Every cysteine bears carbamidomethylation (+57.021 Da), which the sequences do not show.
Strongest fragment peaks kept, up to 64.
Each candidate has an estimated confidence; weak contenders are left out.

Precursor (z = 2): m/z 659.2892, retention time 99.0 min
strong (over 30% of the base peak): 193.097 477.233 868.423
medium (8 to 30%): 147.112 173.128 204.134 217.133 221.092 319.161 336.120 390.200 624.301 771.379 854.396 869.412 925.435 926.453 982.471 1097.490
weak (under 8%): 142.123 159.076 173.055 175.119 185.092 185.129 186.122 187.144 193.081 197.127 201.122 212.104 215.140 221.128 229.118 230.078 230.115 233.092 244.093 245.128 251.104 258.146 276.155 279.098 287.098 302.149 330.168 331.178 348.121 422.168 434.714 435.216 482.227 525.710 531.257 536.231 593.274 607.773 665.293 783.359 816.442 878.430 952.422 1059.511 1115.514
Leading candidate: GYDGGPFFSADGK (very high, 99%)
Modifications: none
Chemical formula: C60H80N14O20
Calculated mass: 1316.5673 Da
Mass error: -2.6 ppm
Matched intensity: 68%
Precursor neutral mass: 1316.564 Da
Matched peaks:
* 147.112 = y1
* 204.134 = y2
* 319.161 = y3
* 390.200 = y4
* 477.233 = y5
* 624.301 = y6
* 771.379 = y7
* 868.423 = y8
* 434.714 = y8²⁺
* 925.435 = y9
* 982.471 = y10
* 1097.490 = y11
* 221.092 = b2
* 336.120 = b3
* 186.122 = y2-H2O
* 193.097 = a2
* 159.076 = int(SA)
* 173.055 = int(DG)
* 212.104 = int(GGP)
* 217.133 = int(PF-CO)
* 230.078 = int(DGG)
* 244.093 = int(ADG)
* 245.128 = int(PF)
* 251.104 = int(YD-CO)
* 279.098 = int(YD)
* 302.149 = int(GPF)
* 665.293 = int(PFFSAD)

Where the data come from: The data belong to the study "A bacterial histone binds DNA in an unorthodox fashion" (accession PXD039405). The sample: organism: Bdellovibrio bacteriovorus; material: cells; extract: whole cell extract; method: Q Exactive, HCD, 120 min gradient. Proteolysis: trypsin. Fragment ions were generated by HCD.